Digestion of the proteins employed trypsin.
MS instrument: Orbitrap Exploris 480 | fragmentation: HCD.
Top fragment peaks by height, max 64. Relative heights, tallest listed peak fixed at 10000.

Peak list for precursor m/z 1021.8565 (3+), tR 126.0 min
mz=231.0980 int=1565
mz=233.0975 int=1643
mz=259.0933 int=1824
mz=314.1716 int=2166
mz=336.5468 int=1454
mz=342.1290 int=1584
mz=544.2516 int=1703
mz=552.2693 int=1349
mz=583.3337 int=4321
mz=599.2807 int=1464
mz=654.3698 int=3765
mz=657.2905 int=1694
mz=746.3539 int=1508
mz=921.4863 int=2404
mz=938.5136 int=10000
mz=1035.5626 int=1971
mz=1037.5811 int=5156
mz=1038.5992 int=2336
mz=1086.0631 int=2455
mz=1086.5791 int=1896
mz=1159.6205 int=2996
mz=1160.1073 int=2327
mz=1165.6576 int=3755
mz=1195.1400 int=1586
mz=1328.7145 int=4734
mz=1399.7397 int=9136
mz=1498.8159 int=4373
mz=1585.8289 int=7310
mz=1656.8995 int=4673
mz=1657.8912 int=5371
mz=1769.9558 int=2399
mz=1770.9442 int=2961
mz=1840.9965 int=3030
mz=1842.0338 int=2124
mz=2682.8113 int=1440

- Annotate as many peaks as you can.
  231.0980 internal ET
233.0975 internal TM
259.0933 internal EE
314.1716 b3
544.2516 b5
583.3337 y5
654.3698 y6
657.2905 b6-H2O
921.4863 y9-NH3
938.5136 y9
1035.5626 y20(2+)
1037.5811 y10
1086.0631 y21(2+)
1159.6205 y22(2+)
1165.6576 y11
1195.1400 y23(2+)
1328.7145 y12
1399.7397 y13
1498.8159 y14
1585.8289 y15
1656.8995 y16
1657.8912 y16 13C
1769.9558 y17
1770.9442 y17 13C
1840.9965 y18

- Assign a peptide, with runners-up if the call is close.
  ALEETMAFTTQALASVAYQVGNLAGHTLR - 0.99

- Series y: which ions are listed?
  y5, y6, y9, y10, y11, y12, y13, y14, y15, y16, y17, y18, y20, y21, y22 and y23.

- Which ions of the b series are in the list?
  b3 and b5.